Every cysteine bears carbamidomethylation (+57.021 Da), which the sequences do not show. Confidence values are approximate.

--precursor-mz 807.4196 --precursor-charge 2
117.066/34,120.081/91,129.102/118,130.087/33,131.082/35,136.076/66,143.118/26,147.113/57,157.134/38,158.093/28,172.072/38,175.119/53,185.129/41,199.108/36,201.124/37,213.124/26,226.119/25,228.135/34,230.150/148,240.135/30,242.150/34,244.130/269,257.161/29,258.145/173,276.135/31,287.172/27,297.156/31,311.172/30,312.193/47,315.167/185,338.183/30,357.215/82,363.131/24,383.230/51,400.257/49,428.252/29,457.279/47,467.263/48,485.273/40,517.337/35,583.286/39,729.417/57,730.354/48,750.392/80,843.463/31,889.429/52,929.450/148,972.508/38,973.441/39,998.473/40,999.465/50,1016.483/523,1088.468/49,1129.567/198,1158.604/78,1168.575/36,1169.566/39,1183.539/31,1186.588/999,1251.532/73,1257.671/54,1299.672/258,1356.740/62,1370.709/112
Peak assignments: no assignments
Match: no reliable match

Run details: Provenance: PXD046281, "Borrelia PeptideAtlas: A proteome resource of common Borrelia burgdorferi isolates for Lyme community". Source species: Borreliella burgdorferi. Recorded for this sample: run type: fraction series; strain: B31-5A4; extract: total proteome, high pH reversed-phase fractionation; fraction: fraction 11.